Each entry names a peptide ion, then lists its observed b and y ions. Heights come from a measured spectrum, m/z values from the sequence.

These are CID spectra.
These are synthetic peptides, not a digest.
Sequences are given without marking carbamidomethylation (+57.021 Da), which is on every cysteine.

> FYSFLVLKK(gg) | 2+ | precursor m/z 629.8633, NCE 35
- 261.1557[10] [y(1)]
- 301.2052[1] [y(4) 2+]
- 311.1390[24] [b(2)]
- 389.2507[32] [y(2)]
- 398.1711[14] [b(3)]
- 431.2815[2] [y(6) 2+]
- 474.7975[12] [y(7) 2+]
- 499.7891[25] [b(8) 2+]
- 502.3347[59] [y(3)]
- 545.2394[9] [b(4)]
- 556.3292[13] [y(8) 2+]
- 601.4032[92] [y(4)]
- 658.3235[12] [b(5)]
- 714.4872[40] [y(5)]
- 757.3920[23] [b(6)]
- 861.5557[30] [y(6)]
- 870.4760[15] [b(7)]
- 948.5877[100] [y(7)]
- 998.5710[4] [b(8)]
- 1111.6510[7] [y(8)]

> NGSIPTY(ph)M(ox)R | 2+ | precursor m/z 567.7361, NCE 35
- 172.0717[2] [b(2)]
- 175.1190[2] [y(1)]
- 259.1037[5] [b(3)]
- 372.1878[8] [b(4)]
- 382.1459[13] [y(5) 2+]
- 438.6879[7] [y(6) 2+]
- 469.2405[1] [b(5)]
- 482.2039[3] [y(7) 2+]
- 510.7146[4] [y(8) 2+]
- 666.2317[2] [y(4)]
- 763.2844[100] [y(5)]
- 876.3685[7] [y(6)]
- 960.3533[2] [b(8)]
- 963.4006[1] [y(7)]

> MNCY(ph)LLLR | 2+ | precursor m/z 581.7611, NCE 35
- 175.1190[9] [y(1)]
- 246.0907[19] [b(2)]
- 288.2030[44] [y(2)]
- 401.2871[29] [y(3)]
- 406.1213[15] [b(3)]
- 459.2194[44] [y(6) 2+]
- 514.3712[24] [y(4)]
- 516.2408[80] [y(7) 2+]
- 649.1510[8] [b(4)]
- 757.4008[54] [y(5)]
- 762.2350[12] [b(5)]
- 875.3192[22] [b(6)]
- 917.4315[100] [y(6)]
- 988.4032[19] [b(7)]
- 1031.4744[19] [y(7)]

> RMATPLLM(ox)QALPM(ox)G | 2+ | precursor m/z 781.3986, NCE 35
- 320.1275[49] [y(3)]
- 433.2115[6] [y(4)]
- 460.2337[13] [b(4)]
- 504.2487[2] [y(5)]
- 557.2864[1] [b(5)]
- 565.2964[4] [b(10) 2+]
- 621.8385[5] [b(11) 2+]
- 632.3073[3] [y(6)]
- 670.3705[8] [b(6)]
- 743.8826[19] [b(13) 2+]
- 892.4267[2] [y(8)]
- 930.4899[5] [b(8)]
- 1058.5486[4] [b(9)]
- 1102.5635[10] [y(10)]
- 1129.5857[9] [b(10)]
- 1203.6112[2] [y(11)]
- 1242.6697[100] [b(11)]

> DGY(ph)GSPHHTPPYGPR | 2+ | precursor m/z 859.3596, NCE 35
- 272.1717[1] [y(2)]
- 329.1932[6] [y(3)]
- 416.0854[1] [b(3)]
- 473.1068[2] [b(4)]
- 492.2565[1] [y(4)]
- 531.2674[4] [y(9) 2+]
- 560.1389[3] [b(5)]
- 579.7938[11] [y(10) 2+]
- 589.3093[6] [y(5)]
- 623.3098[3] [y(11) 2+]
- 651.8206[3] [y(12) 2+]
- 657.1916[3] [b(6)]
- 686.3621[100] [y(6)]
- 695.2666[1] [b(12) 2+]
- 773.3354[3] [y(13) 2+]
- 787.4097[21] [y(7)]
- 794.2505[15] [b(7)]
- 801.8461[86] [y(14) 2+]
- 924.4686[20] [y(8)]
- 931.3094[15] [b(8)]
- 1032.3571[20] [b(9)]
- 1061.5276[6] [y(9)]
- 1158.5803[14] [y(10)]
- 1245.6123[1] [y(11)]
- 1389.5260[5] [b(12)]
- 1446.5474[2] [b(13)]

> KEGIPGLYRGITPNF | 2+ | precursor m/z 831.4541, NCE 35
- 258.1448[6] [b(2)]
- 280.1292[2] [y(2)]
- 315.1663[1] [b(3)]
- 377.1819[7] [y(3)]
- 428.2504[15] [b(4)]
- 429.7396[3] [b(8) 2+]
- 478.2296[5] [y(4)]
- 484.2534[1] [y(8) 2+]
- 525.3031[4] [b(5)]
- 536.3009[5] [b(10) 2+]
- 540.7955[3] [y(9) 2+]
- 569.3062[2] [y(10) 2+]
- 582.3246[3] [b(6)]
- 591.3137[2] [y(5)]
- 617.8326[5] [y(11) 2+]
- 643.3668[6] [b(12) 2+]
- 648.3351[3] [y(6)]
- 674.3746[4] [y(12) 2+]
- 691.8932[12] [b(13) 2+]
- 695.4086[7] [b(7)]
- 702.8853[4] [y(13) 2+]
- 748.9146[50] [b(14) 2+]
- 767.4066[14] [y(14) 2+]
- 804.4363[12] [y(7)]
- 858.4720[3] [b(8)]
- 967.4996[9] [y(8)]
- 1014.5731[5] [b(9)]
- 1071.5946[2] [b(10)]
- 1080.5836[4] [y(9)]
- 1137.6051[6] [y(10)]
- 1184.6786[10] [b(11)]
- 1234.6578[100] [y(11)]
- 1285.7263[10] [b(12)]
- 1347.7419[3] [y(12)]
- 1382.7791[1] [b(13)]
- 1404.7634[6] [y(13)]
- 1533.8060[4] [y(14)]

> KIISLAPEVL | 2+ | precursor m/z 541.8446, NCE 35
- 231.1703[5] [y(2)]
- 355.2704[17] [b(3)]
- 360.2129[2] [y(3)]
- 426.7631[6] [b(8) 2+]
- 442.3024[4] [b(4)]
- 457.2657[84] [y(4)]
- 476.2973[100] [b(9) 2+]
- 528.3028[53] [y(5)]
- 555.3865[58] [b(5)]
- 626.4236[86] [b(6)]
- 641.3868[4] [y(6)]
- 723.4763[6] [b(7)]
- 728.4189[15] [y(7)]
- 841.5029[4] [y(8)]
- 852.5189[28] [b(8)]
- 951.5873[41] [b(9)]